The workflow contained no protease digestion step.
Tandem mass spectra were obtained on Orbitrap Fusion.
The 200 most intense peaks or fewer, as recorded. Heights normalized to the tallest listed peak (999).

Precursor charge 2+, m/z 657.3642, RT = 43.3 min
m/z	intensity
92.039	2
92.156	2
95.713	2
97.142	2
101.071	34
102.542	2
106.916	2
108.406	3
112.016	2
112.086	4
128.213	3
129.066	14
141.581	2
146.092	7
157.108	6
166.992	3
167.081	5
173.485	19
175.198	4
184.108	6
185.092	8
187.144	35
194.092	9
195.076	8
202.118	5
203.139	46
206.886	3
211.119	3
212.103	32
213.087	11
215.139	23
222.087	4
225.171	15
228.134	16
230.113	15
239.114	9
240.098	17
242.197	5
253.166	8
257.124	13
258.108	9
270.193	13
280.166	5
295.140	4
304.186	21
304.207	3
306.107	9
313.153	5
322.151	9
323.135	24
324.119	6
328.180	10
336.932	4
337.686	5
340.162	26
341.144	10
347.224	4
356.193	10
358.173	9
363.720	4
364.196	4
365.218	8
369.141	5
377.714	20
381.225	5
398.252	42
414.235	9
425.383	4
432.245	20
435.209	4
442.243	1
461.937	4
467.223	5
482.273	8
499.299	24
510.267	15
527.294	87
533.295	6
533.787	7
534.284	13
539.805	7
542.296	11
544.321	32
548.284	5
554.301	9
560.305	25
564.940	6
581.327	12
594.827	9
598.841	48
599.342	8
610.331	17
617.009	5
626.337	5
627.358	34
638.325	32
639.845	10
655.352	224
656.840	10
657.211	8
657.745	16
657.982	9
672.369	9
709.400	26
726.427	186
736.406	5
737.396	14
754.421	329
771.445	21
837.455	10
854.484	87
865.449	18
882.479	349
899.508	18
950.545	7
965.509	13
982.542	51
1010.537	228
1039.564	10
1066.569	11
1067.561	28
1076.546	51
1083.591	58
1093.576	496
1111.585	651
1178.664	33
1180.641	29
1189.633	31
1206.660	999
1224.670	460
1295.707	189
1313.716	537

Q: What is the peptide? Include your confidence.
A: RIQEQVQQTLA
Confidence: very high, 99%

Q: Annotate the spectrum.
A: imm(Q) (101.071); imm(R-NH3) (112.086); internal TL-CO (187.144); internal QT-CO (202.118); y2 (203.139); internal QT-H2O (212.103); internal TL (215.139); internal QV (228.134); internal QT (230.113); internal QE-H2O (240.098); a2 (242.197); b2-NH3 (253.166); internal QQ (257.124); internal QE (258.108); b2 (270.193); y3 (304.186); b5^2 (328.180); internal QQT-H2O (340.162); internal QVQ (356.193); internal QQT (358.173); b6^2 (377.714); b3-NH3 (381.225); b3 (398.252); y4-H2O (414.235); y4 (432.245); a4 (499.299); b4-NH3 (510.267); b4 (527.294); y5-H2O (542.296); y5 (560.305); a5 (627.358); b5-NH3 (638.325); b5 (655.352); a6 (726.427); b6-H2O (736.406); b6-NH3 (737.396); b6 (754.421); a7 (854.484); b7-NH3 (865.449); b7 (882.479); a8 (982.542); b8 (1010.537); a9 (1083.591); b9-H2O (1093.576); b9 (1111.585); b10-H2O (1206.660); b10 (1224.670); precursor (1313.716)

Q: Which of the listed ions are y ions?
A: y2, y3, y4 and y5.